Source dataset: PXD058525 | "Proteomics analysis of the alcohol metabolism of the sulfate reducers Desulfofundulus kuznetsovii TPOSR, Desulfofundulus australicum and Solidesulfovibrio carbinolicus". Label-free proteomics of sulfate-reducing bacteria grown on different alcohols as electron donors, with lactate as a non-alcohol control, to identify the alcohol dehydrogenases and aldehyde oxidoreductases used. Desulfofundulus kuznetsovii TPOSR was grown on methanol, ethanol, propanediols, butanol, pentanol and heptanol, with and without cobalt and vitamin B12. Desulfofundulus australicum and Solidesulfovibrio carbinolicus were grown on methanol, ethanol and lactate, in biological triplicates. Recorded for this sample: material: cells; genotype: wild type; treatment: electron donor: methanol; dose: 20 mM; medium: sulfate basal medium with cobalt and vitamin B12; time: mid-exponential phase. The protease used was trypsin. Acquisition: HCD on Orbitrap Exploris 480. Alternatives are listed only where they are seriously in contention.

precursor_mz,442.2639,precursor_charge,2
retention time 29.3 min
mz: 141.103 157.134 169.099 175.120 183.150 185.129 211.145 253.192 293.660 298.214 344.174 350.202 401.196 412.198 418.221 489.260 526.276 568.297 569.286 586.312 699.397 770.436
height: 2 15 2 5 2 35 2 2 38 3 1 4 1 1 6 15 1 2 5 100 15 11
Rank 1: LALPAGWR, 0.99
Modifications: none | Molecular formula: C42H66N12O9 | Monoisotopic mass: 882.5076 Da | Precursor mass error: +6.4 ppm | Explained intensity: 98% | Protein: Nitroreductase domain-containing protein (C3Y92_12475, A0A4P6HLW1) | Precursor neutral mass: 882.513 Da
Peak labels: internal-PA-CO = 141.10; a2 = 157.13; internal-PA = 169.10; y1 = 175.12; internal-LP-CO = 183.15; b2 = 185.13; internal-LP = 211.15; y5++ = 293.66; b3 = 298.21; y2-NH3 = 344.17; y6++ = 350.20; y3-NH3 = 401.20; internal-PAGW = 412.20; y3 = 418.22; y4 = 489.26; y5-NH3 = 569.29; y5 = 586.31; y6 = 699.40; y7 = 770.44